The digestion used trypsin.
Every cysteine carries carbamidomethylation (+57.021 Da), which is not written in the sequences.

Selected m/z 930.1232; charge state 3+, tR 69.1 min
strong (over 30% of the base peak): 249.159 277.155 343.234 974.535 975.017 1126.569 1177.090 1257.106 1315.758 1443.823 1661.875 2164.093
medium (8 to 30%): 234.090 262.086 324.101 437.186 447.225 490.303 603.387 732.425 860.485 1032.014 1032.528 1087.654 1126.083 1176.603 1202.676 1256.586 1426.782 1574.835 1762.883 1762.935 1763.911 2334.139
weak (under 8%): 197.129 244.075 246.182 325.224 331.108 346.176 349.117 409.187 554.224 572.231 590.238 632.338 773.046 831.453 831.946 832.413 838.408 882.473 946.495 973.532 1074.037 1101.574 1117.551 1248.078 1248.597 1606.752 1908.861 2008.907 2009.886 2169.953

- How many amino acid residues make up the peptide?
  24 residues.

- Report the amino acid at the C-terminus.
  Residue: lysine (K).

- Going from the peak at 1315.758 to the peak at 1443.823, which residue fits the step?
  The difference is 128.065, which corresponds to glutamine (Q), residue mass 128.059.

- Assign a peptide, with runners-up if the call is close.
    LYCTSTDGQTSMQLDINKELFPVK: 99%

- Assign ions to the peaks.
  197.129 int(PV) | 234.090 int(CT-CO) | 244.075 int(CT-H2O) | 246.182 y2 | 249.159 a2 | 262.086 int(CT) | 277.155 b2 | 324.101 int(YC) | 325.224 y3-H2O | 331.108 int(CTS-H2O) | 343.234 y3 | 349.117 int(CTS) | 409.187 a3 | 437.186 b3 | 490.303 y4 | 603.387 y5 | 732.425 y6 | 831.453 y14 2+ | 1032.014 y18 2+ | 1074.037 y19-NH3 2+ | 1087.654 y9 | 1117.551 y20-NH3 2+ | 1126.083 y20 2+ | 1176.603 y21 2+ | 1202.676 y10 | 1248.078 y22-NH3 2+ | 1256.586 y22 2+ | 1315.758 y11 | 1426.782 y12-NH3 | 1443.823 y12 | 1574.835 y13 | 1661.875 y14 | 1762.935 y15 | 2164.093 y19 | 2334.139 y21-H2O

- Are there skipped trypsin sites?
  Count: 1. Location: after K18.